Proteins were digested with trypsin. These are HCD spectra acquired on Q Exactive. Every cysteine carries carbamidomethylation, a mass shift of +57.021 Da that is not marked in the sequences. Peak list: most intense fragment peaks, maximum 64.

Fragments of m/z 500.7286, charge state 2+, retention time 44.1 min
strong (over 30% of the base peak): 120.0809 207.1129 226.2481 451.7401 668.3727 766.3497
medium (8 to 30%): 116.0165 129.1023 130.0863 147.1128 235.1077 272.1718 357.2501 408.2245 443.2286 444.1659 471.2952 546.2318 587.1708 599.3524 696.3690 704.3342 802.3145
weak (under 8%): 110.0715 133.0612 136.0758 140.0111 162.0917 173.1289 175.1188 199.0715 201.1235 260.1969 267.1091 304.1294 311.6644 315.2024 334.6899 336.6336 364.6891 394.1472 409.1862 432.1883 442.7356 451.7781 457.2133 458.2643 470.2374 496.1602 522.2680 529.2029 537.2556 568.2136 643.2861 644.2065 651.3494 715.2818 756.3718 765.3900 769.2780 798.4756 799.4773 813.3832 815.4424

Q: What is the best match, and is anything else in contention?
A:
- SFS(ph)QNPIK (0.99)

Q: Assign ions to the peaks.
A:
  120.0809 immonium F
  129.1023 y1-H2O+
  130.0863 y1-NH3+
  147.1128 y1+
  207.1129 a2+
  235.1077 b2+
  260.1969 y2+
  304.1294 b3-H3PO4+
  334.6899 y6-H3PO4++
  357.2501 y3+
  408.2245 y7-H3PO4++
  432.1883 b4-H3PO4+
  451.7401 prec-H3PO4++
  457.2133 y7++
  471.2952 y4+
  546.2318 b5-H3PO4+
  599.3524 y5+
  643.2861 b6-H3PO4+
  644.2065 b5+
  668.3727 y6-H3PO4+
  756.3718 b7-H3PO4+
  766.3497 y6+
  815.4424 y7-H3PO4+

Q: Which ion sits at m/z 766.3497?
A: The peak at m/z 766.3497 is y6+: the last 6 residues (SQNPIK), charge 1+.

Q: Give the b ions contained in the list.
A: b2 and b5.

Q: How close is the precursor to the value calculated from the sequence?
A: The calculated value is m/z 500.7286, and the resulting error is 0.0 ppm.

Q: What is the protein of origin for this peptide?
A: Dentin sialophosphoprotein-like (AN1_LOCUS25287, A0A654G9N4), residues 267 to 274 (not unique: other genes encoding it, 2).